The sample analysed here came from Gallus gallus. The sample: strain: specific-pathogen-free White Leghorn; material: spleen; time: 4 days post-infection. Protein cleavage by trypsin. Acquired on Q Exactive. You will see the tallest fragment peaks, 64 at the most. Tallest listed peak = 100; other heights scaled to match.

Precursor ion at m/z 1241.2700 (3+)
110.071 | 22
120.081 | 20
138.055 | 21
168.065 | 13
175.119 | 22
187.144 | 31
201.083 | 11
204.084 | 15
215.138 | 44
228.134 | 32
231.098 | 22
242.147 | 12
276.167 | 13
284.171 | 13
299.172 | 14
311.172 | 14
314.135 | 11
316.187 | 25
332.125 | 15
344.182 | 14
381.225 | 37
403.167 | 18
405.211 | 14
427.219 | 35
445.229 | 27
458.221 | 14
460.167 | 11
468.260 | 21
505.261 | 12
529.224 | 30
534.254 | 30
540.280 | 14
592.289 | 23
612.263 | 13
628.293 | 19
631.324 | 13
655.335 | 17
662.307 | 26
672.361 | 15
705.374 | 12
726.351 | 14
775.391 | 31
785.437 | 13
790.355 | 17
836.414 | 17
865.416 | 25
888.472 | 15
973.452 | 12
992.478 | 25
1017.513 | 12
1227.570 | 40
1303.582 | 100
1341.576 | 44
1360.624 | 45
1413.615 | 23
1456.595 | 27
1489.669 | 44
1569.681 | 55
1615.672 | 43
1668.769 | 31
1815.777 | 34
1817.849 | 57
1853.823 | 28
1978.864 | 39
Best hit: TLTEINIAFLPSESQVYSLDSADSFQSFYSPHK
Confidence: fairly confident
Chemical formula: C169H249N39O56 | Theoretical neutral mass: 3720.7835 Da | Precursor mass error: +1.2 ppm | Intensity explained: 45% | Backbone bonds with an ion: 15 of 32 | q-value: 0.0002 | Observed mass: 3720.788 Da | Residues whose order the peaks leave open: T1-L2, I5-N6, A8-L10, P11-V16, Y17-L19, D20-S21, A22-D23, S24-Q26, S27-F28, H32-K33
Ion assignments:
ion	m/z
Imm-H	110.071
Imm-F	120.081
a(2)	187.144
b(2)	215.138
y(2)	284.171
internal NIA	299.172
internal PSE	314.135
b(3)	316.187
internal LTE	344.182
y(3)	381.225
b(4)-H2O	427.219
b(4)	445.229
internal TEIN	458.221
y(4)	468.260
internal PSESQ	529.224
internal PSESQV	628.293
y(5)	631.324
b(6)-NH3	655.335
b(6)	672.361
b(7)	785.437
y(7)	865.416
y(10)	1227.570
y(23)(2+)	1303.582
y(12)	1413.615
y(14)	1615.672
y(17)	1978.864
Likely co-fragmented peptide: DFSALESQLQDTQELLQEETR (2+), giving y(1) 175.119, y(2) 276.167, y(3) 405.211, b(5) 534.254, y(5) 662.307, y(6) 775.391, y(7) 888.472, y(8) 1017.513